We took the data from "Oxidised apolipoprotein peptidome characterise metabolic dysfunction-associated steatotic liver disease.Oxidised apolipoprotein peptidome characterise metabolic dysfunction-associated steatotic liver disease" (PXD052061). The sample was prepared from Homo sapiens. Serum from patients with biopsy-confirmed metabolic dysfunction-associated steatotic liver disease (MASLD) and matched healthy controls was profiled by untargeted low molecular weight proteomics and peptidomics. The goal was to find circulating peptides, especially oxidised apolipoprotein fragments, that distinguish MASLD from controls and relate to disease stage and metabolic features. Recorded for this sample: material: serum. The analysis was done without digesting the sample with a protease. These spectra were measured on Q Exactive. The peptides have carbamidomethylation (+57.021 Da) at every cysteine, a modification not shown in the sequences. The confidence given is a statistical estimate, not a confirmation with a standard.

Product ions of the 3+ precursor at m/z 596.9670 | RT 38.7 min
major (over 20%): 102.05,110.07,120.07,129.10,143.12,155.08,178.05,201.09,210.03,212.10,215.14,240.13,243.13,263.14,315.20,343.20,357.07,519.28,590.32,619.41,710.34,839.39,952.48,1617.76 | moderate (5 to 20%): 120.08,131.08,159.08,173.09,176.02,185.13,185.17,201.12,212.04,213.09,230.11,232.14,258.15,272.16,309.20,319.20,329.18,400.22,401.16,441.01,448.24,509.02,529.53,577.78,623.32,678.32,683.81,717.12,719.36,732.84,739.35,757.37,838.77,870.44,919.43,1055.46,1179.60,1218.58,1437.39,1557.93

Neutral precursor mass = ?
1787.879 Da, from (m/z − 1.00728) × 3.

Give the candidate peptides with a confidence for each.
ASALVEGEIAEEAAEKAT (confident, 99%)

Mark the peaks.
120.07 y1 +T
319.20 y3 +KA
448.24 y4 +E
519.28 y5 +A
590.32 y6 +A
719.36 y7 +E
919.43 y9 +AE
1218.58 y12 +GEI
159.08 b2 +AS
230.11 b3 +A
343.20 b4 +L
757.37 b8
102.05 y1-H2O
173.09 y2-H2O
212.10 b3-H2O
739.35 b8-H2O
131.08 a2
315.20 a4
272.16 int. SAL
329.18 int. AEK
400.22 int. AAEK
401.16 int. AEEA

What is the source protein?
Caveolae-associated protein 2 (CAVIN2, O95810), residues 343 to 360.

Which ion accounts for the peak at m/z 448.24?
For m/z 448.24, the assignment is y4: the last 4 residues (EKAT), charge 1+.

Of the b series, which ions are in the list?
b2, b3, b4 and b8.

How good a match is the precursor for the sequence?
The calculated value is m/z 596.9669, and the resulting error is +0.2 ppm.